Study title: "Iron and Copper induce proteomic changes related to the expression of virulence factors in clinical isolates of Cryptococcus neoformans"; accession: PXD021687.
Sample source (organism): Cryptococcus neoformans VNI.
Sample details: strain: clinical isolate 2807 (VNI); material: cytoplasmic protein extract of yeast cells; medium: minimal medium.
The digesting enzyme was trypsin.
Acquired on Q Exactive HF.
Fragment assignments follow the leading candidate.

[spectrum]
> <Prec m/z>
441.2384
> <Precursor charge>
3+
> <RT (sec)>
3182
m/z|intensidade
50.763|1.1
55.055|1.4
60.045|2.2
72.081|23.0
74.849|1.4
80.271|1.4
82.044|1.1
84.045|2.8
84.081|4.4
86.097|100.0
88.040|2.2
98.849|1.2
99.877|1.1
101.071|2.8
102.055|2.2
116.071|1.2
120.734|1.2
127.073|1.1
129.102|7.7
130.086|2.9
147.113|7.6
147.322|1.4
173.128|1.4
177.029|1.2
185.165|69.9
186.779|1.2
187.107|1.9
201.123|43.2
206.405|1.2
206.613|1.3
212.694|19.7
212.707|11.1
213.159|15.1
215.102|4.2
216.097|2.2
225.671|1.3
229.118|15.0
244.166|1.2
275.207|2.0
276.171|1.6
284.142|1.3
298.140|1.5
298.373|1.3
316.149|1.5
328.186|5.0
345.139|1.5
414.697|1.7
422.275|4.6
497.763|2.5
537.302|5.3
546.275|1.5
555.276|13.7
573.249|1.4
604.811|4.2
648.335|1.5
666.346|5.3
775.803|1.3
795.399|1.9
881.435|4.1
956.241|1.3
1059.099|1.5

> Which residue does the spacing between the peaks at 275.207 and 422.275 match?
For a gap of 147.068, the match is phenylalanine (F), with residue mass 147.068.

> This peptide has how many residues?
11 residues in total.

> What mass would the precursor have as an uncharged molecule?
1320.693 Da. Working: subtract the proton mass 1.00728 from the m/z, then multiply by 3.

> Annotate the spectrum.
y1 +K (147.113); y2 +K (275.207); y3 +F (422.275); y4 +D (537.302); y5 +E (666.346); y7 +SQ (881.435); y8(2+) +L (497.763); y9(2+) +D (555.276); y10(2+) +V (604.811); b2 +LV (213.159); b3 +D (328.186); y1-18 (129.102); y1-17 (130.086); y5-18 (648.335); y9-18(2+) (546.275); a2 (185.165); internal-LS-28 (173.128); internal-VD-28 (187.107); internal-LS (201.123); internal-VD (215.102); internal-SQ (216.097); internal-DL (229.118); internal-FK (276.171); internal-DLS-18 (298.140); internal-DLS (316.149); internal-SQE (345.139); Imm-S (60.045); Imm-V (72.081); Imm-E-18 (84.045); Imm-K-17 (84.081); Imm-L/I (86.097); Imm-D (88.040); Imm-Q (101.071); Imm-E (102.055)

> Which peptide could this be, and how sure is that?
LVDLSQEDFKK
Estimated confidence: firm, 99%

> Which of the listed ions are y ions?
y1, y2, y3, y4, y5, y7, y8, y9 and y10.

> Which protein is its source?
Alcohol dehydrogenase (NADP ) (CNAG_01896, J9VUF9), residues 276 to 286.

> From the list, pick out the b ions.
b2 and b3.

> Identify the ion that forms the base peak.
The peak at m/z 86.097 is Imm-L/I: the immonium ion of leucine or isoleucine.